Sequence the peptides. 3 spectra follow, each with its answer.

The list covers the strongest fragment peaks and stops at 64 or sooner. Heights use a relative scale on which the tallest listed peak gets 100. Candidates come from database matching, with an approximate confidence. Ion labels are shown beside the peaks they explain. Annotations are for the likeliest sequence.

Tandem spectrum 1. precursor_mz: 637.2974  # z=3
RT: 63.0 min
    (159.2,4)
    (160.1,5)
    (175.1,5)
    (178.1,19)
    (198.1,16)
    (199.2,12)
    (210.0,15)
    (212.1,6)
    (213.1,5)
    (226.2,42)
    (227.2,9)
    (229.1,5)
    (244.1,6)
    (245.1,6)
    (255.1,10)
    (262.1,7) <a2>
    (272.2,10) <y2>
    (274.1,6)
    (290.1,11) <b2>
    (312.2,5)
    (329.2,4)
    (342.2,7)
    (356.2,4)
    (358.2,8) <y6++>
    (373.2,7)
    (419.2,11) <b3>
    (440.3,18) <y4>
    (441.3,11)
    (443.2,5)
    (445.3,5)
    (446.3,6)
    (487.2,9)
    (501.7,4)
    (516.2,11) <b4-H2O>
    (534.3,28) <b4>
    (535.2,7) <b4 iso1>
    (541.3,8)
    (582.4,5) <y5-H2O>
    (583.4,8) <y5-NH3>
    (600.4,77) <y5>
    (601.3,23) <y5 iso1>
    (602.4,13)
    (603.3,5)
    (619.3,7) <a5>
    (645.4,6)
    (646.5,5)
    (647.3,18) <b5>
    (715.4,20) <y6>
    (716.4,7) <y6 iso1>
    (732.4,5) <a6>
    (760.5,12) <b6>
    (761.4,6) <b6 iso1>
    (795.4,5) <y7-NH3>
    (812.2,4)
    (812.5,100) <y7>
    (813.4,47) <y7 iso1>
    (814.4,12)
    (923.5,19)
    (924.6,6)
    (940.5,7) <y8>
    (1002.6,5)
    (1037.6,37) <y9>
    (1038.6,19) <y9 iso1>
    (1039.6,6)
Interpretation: C[Carbamidomethyl]EEDLLLPQPDC[Carbamidomethyl]PAPR (0.99)
Modifications: carbamidomethylation on C1 and carbamidomethylation on C12
Calculated mass: 1908.8710 Da
Mass error: -0.3 ppm
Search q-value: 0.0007
Observed mass: 1908.870 Da

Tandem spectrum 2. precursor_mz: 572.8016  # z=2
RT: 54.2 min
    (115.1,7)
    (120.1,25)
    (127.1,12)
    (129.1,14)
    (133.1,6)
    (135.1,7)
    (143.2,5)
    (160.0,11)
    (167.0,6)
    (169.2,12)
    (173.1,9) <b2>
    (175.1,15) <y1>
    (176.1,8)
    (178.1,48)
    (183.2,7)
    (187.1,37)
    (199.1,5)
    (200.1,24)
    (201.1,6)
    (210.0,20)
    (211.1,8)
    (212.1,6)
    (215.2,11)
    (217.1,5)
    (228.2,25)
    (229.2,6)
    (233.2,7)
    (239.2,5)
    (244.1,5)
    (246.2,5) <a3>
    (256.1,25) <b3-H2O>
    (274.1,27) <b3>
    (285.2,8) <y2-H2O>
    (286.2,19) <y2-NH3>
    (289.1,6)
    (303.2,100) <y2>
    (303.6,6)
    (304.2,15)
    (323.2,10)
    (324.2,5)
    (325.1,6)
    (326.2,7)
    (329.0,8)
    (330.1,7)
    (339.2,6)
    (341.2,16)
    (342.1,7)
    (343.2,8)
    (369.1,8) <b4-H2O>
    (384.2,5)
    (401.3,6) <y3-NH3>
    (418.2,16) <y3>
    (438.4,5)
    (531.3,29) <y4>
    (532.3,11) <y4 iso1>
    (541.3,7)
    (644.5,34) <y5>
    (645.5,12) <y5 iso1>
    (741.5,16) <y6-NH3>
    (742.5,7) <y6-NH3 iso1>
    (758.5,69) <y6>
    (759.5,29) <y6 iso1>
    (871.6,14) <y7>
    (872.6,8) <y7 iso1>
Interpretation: GDTINLLDQR (0.99)
Modifications: none
Calculated mass: 1143.5884 Da
Mass error: +0.2 ppm
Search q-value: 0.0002
Observed mass: 1143.589 Da

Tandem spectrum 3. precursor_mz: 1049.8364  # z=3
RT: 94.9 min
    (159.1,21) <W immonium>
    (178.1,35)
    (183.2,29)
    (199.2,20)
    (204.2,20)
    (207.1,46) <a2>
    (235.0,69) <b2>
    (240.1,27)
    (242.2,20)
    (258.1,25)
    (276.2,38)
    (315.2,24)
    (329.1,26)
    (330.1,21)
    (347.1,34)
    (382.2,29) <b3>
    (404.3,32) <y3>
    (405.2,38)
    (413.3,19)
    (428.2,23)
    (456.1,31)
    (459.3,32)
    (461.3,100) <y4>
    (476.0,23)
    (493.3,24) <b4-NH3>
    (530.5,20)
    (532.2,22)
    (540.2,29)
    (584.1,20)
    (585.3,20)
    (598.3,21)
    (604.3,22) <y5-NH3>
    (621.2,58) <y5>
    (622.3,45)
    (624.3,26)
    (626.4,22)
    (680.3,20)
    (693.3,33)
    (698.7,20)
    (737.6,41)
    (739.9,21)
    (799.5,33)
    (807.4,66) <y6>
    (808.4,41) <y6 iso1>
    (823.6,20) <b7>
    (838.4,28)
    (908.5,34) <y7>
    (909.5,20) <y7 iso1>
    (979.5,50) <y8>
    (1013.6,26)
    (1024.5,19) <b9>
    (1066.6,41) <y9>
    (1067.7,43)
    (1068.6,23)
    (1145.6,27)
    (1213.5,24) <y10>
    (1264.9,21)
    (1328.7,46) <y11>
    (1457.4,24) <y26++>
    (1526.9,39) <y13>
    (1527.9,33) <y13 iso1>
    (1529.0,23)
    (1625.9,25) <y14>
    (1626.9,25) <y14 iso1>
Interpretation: YAFQEALNSAGEKLVVVDFSATWC[Carbamidomethyl]GPC[Carbamidomethyl]K (0.99)
Modifications: carbamidomethylation on C24 and carbamidomethylation on C27
Calculated mass: 3146.4841 Da
Mass error: +1.0 ppm
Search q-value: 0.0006
Observed mass: 3146.487 Da

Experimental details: The protease here was trypsin. Fragmentation method: HCD. Fragment m/z values are accurate only to about 0.5.